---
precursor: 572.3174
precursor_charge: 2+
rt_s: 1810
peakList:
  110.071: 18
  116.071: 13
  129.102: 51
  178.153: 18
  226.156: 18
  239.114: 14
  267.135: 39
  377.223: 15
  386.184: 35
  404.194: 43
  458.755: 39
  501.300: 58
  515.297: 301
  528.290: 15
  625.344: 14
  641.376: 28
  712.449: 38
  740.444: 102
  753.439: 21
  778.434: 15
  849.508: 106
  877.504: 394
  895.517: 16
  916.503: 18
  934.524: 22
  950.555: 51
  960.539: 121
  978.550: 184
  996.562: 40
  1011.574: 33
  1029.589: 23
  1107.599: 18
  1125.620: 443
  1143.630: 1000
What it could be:
1) RNKEIVHTF | confident
Calculated mass: 1142.6196 Da
Matched intensity: 65%
Cleavages seen: 5 of 8
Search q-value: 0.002
From protein: WD repeat-containing protein 36 (WDR36, Q8NI36)
Position in protein: 94-102
Precursor neutral mass: 1142.620 Da
Annotated peaks: 110.07 [imm H] | 267.14 [y2] | 386.18 [y3-18] | 404.19 [y3] | 528.29 [b4] | 641.38 [b5] | 712.45 [a6] | 740.44 [b6] | 849.51 [a7] | 877.50 [b7] | 950.56 [a8] | 960.54 [b8-18] | 978.55 [b8] | 1143.63 [parent]

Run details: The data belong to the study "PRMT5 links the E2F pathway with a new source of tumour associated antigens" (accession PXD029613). In terms of species, the sample is from Homo sapiens. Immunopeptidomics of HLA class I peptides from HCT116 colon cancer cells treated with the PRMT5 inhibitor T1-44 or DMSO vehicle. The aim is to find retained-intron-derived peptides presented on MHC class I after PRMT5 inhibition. Conditions of this sample: strain: HCT116; material: colon cancer cells. Enzyme: none (no digestion step). What were the spectra measured on? Orbitrap Fusion Lumos.